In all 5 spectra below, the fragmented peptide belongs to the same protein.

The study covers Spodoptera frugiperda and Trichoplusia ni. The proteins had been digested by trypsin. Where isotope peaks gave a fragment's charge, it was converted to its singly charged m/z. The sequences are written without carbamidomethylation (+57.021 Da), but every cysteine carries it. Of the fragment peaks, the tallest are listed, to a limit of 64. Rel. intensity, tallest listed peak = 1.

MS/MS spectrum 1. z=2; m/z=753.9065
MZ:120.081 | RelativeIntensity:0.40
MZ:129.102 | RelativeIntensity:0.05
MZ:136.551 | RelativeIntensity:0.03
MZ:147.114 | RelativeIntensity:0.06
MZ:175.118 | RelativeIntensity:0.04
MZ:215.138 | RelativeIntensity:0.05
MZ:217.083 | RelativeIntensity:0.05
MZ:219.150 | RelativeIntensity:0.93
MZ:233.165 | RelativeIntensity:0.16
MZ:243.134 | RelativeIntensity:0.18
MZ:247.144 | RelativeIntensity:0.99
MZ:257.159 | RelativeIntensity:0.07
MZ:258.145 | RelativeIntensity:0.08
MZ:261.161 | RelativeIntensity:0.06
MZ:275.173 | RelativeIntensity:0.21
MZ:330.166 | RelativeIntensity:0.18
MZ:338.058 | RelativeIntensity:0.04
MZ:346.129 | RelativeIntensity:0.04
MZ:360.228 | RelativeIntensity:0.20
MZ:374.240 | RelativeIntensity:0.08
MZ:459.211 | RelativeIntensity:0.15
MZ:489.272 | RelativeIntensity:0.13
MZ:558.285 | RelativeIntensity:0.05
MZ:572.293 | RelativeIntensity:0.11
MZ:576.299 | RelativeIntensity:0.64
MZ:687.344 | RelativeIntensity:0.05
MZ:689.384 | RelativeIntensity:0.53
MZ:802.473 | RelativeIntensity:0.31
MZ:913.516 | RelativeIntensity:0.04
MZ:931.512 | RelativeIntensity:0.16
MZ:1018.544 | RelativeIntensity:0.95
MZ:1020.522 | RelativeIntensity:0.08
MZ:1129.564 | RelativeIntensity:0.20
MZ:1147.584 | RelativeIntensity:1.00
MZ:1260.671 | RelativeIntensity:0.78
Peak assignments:
mz,ion
120.08,imm(F)
129.10,y(1)-H2O
147.11,y(1)
215.14,internal-IE-CO
217.08,internal-ES
219.15,a(2)
233.17,internal-FI-CO
243.13,internal-IE
247.14,b(2)
257.16,y(2)-H2O
258.15,y(2)-NH3
261.16,internal-FI
275.17,y(2)
330.17,internal-IES
360.23,b(3)
374.24,y(3)
459.21,internal-IESE
489.27,b(4)
576.30,b(5)
687.34,b(6)-H2O
689.38,y(6)
802.47,y(7)
931.51,b(8)
1018.54,b(9)
1129.56,y(10)-H2O
1147.58,y(10)
1260.67,y(11)
ID: VFIESEIISDVQK
Assignment confidence: 99%

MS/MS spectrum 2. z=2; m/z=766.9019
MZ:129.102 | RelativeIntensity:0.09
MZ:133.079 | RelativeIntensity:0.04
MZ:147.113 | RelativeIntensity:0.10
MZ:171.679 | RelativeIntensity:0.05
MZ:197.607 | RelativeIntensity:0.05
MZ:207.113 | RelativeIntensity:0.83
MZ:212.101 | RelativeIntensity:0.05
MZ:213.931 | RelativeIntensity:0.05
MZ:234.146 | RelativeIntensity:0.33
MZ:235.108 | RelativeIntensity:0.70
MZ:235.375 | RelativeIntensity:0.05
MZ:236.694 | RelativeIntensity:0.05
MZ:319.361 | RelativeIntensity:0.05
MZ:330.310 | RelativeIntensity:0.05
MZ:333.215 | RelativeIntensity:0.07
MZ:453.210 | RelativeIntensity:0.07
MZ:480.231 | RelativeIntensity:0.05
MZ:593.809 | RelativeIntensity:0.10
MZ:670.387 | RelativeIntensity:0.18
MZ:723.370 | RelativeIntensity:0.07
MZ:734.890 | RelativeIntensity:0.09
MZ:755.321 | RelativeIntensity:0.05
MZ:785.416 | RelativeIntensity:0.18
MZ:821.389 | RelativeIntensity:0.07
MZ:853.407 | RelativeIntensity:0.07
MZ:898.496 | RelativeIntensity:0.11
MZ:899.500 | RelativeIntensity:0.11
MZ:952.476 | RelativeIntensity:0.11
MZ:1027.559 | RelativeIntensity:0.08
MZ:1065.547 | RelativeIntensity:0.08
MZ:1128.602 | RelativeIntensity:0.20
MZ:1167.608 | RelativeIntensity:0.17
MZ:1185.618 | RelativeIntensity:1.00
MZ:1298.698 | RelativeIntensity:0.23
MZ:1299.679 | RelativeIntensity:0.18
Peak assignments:
mz,ion
129.10,y(1)-H2O
147.11,y(1)
207.11,a(2)
234.15,y(2)
235.11,b(2)
333.22,y(3)
453.21,internal-DHTV
670.39,y(6)
785.42,y(7)
898.50,y(8)
899.50,y(8) 13C
1027.56,y(9)
1128.60,y(10)
1167.61,y(11)-H2O
1185.62,y(11)
1298.70,y(12)
1299.68,b(12)
ID: SFIGTEIDHTVVSK
Assignment confidence: 99%

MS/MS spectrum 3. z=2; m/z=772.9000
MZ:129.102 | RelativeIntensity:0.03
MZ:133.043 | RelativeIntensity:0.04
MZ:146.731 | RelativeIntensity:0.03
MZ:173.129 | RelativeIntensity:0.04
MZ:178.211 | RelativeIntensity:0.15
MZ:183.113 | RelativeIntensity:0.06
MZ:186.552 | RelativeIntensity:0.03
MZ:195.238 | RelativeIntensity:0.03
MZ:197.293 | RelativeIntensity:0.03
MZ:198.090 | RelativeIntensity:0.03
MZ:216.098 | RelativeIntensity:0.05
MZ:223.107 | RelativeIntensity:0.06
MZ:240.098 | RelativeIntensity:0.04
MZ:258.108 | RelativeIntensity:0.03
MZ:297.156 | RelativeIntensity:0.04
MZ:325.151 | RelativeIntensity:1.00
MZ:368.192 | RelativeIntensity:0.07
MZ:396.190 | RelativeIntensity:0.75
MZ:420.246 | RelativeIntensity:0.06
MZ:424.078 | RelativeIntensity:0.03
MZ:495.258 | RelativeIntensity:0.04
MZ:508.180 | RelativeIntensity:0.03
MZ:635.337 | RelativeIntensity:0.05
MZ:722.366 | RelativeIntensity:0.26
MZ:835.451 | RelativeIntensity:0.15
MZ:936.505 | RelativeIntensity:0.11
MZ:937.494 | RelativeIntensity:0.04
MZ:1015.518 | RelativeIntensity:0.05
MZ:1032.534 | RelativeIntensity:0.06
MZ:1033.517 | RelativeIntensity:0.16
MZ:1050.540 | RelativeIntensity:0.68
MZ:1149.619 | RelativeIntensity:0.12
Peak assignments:
mz,ion
129.10,y(1)-H2O
183.11,a(2)
198.09,internal-NT-H2O
216.10,internal-NT
297.16,a(3)
325.15,b(3)
368.19,a(4)
396.19,b(4)
420.25,y(4)
495.26,b(5)
635.34,y(6)
722.37,y(7)
835.45,y(8)
936.51,y(9)
1032.53,y(10)-H2O
1033.52,y(10)-NH3
1050.54,y(10)
1149.62,y(11)
ID: [Gln->pyro-Glu]-QVNAVNTLSSQSSVK
Assignment confidence: 99%

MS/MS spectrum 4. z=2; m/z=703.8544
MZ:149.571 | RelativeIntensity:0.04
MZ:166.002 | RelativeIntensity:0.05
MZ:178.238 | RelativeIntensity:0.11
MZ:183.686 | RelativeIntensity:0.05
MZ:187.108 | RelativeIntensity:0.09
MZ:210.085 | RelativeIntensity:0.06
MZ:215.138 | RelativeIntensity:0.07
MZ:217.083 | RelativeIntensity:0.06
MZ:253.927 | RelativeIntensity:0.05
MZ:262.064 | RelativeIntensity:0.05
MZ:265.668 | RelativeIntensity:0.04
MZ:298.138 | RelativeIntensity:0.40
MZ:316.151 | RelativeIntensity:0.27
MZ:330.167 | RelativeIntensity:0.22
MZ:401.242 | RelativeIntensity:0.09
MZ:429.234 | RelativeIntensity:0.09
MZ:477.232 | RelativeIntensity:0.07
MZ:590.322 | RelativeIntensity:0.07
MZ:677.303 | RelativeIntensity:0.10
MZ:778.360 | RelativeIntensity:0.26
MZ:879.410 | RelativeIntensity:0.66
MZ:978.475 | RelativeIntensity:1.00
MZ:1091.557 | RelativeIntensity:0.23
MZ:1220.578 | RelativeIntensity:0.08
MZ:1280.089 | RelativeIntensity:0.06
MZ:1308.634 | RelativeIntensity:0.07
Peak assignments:
mz,ion
187.11,b(2)
217.08,internal-SE
298.14,b(3)-H2O
316.15,b(3)
330.17,internal-SEI
401.24,a(4)
429.23,b(4)
477.23,y(4)
677.30,y(6)
778.36,y(7)
879.41,y(8)
978.48,y(9)
1091.56,y(10)
ID: VSEIVTTAEQSDK
Assignment confidence: 99%

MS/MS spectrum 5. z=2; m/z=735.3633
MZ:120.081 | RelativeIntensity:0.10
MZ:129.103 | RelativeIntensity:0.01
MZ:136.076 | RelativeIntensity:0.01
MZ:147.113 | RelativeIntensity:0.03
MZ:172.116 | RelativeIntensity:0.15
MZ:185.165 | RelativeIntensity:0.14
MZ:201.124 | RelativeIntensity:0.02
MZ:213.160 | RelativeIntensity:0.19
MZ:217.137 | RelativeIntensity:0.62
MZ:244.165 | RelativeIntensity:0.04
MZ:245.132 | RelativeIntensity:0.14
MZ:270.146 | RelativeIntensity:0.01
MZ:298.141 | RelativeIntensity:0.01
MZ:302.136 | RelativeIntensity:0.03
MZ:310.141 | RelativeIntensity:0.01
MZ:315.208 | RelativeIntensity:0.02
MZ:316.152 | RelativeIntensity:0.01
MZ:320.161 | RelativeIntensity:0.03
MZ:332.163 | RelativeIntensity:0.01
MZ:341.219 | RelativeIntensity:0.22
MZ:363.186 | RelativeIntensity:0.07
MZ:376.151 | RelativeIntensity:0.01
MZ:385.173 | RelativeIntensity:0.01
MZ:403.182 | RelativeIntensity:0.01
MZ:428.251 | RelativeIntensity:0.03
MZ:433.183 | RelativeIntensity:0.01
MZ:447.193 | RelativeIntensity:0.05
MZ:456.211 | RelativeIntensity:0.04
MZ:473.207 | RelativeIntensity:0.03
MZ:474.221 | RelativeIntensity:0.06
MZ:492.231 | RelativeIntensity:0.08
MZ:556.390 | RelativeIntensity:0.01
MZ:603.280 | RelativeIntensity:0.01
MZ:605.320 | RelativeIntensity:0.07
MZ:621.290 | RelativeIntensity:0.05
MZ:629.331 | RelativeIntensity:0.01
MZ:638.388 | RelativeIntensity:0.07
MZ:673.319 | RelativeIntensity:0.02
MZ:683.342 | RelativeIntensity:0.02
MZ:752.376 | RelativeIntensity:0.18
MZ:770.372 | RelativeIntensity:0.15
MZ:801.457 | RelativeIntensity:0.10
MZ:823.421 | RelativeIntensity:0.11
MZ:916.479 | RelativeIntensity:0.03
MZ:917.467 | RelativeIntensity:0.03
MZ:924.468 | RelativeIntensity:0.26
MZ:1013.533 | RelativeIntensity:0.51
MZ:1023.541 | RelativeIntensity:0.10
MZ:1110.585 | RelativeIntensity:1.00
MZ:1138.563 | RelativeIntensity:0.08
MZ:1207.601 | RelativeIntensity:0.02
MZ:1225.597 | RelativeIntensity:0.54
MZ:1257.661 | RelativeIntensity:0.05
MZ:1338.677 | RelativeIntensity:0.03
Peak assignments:
mz,ion
120.08,imm(F)
129.10,y(1)-H2O
147.11,y(1)
201.12,internal-IS
217.14,a(2)
245.13,b(2)
298.14,internal-ISD-H2O
302.14,internal-SDV
316.15,internal-ISD
320.16,internal-TAF
332.16,b(3)
363.19,y(3)
403.18,internal-SDVT
447.19,b(4)
474.22,y(4)-H2O
492.23,y(4)
605.32,y(5)
752.38,y(6)
823.42,y(7)
924.47,y(8)
1023.54,y(9)
1138.56,y(10)
1207.60,y(11)-H2O
1225.60,y(11)
1338.68,y(12)
ID: MISDVTAFIESEK
Assignment confidence: 99%

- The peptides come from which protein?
  Nesprin-1-like isoform X1 (LOC113497210, A0A7E5VVT2, Trichoplusia ni).